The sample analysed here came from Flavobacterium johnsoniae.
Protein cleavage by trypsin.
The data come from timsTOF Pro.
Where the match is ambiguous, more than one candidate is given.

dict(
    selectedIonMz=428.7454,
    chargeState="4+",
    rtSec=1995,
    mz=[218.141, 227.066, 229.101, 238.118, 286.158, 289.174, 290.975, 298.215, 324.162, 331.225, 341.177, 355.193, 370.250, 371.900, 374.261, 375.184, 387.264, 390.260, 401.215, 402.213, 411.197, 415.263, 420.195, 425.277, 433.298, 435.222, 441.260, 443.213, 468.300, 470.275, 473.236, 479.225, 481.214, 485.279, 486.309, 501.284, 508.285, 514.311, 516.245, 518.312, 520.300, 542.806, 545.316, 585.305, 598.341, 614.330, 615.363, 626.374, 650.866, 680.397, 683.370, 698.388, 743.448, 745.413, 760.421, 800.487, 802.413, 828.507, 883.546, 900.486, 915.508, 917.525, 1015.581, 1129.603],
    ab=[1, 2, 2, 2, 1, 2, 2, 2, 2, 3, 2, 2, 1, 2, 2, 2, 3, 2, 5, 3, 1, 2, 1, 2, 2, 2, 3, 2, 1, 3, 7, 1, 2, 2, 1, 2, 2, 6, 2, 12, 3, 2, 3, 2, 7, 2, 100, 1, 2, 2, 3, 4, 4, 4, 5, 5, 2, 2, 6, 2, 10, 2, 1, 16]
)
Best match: PKPFIDVDGKPMIVR
Confidence in the match: almost certain, 99%
Formula: C79H130N20O20S
Matched intensity: 61%
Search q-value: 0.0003
Protein match: Nucleotidyl transferase (Fjoh_0347, A5FN42)
Location: 28-42
Neutral mass: 1710.952 Da
Stretches of unproven order: P1-F4, G9-K10, M12-R15
Fragment assignments: 229.101 = internal PM | 370.250 = y3-NH3 | 443.213 = internal IDVD | 470.275 = b4 | 473.236 = internal PFID | 486.309 = internal KPFI | 501.284 = y4-NH3 | 518.312 = y4 | 598.341 = y5-NH3 | 615.363 = y5 | 698.388 = b6 | 760.421 = b14-H2O(2+) | 800.487 = y7 | 915.508 = y8 | 1129.603 = y10